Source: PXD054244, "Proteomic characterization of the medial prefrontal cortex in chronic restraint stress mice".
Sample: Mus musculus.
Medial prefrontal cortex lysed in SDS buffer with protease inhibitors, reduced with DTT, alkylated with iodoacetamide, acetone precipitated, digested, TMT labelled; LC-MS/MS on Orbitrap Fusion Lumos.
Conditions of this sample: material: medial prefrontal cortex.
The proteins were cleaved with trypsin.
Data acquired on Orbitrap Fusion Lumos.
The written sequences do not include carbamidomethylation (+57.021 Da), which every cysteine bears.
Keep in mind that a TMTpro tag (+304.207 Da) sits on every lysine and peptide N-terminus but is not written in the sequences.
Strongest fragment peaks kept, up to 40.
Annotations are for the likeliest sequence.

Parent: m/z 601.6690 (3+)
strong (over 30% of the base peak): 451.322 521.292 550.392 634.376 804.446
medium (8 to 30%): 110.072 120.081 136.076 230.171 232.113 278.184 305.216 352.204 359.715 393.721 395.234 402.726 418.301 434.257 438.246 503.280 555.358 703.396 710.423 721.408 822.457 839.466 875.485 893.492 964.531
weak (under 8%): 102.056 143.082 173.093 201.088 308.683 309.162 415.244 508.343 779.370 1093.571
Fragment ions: 451.322 [y1] | 550.392 [y2] | 710.423 [y3] | 839.466 [y4] | 434.257 [b1] | 521.292 [b2] | 634.376 [b3] | 721.408 [b4] | 822.457 [b5] | 893.492 [b6] | 964.531 [b7] | 1093.571 [b8] | 503.280 [b2-H2O] | 703.396 [b4-H2O] | 804.446 [b5-H2O] | 875.485 [b6-H2O] | 143.082 [int(AA)] | 173.093 [int(TA)] | 201.088 [int(AE)] | 102.056 [immonium E] | 305.216 [intact tag]
Suggested sequence: ESLSTAAECVK (secure)
Modified residues: only the fixed ones | Chemical formula: C64[13C]14H133N15[15N]4O26S | Matched intensity: 65% | Bonds covered: 10 of 10 | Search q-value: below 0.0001 | Protein match: Exocyst complex component 8 (Exoc8, Q6PGF7) | Taxon: Mus musculus | Measured neutral mass: 1801.985 Da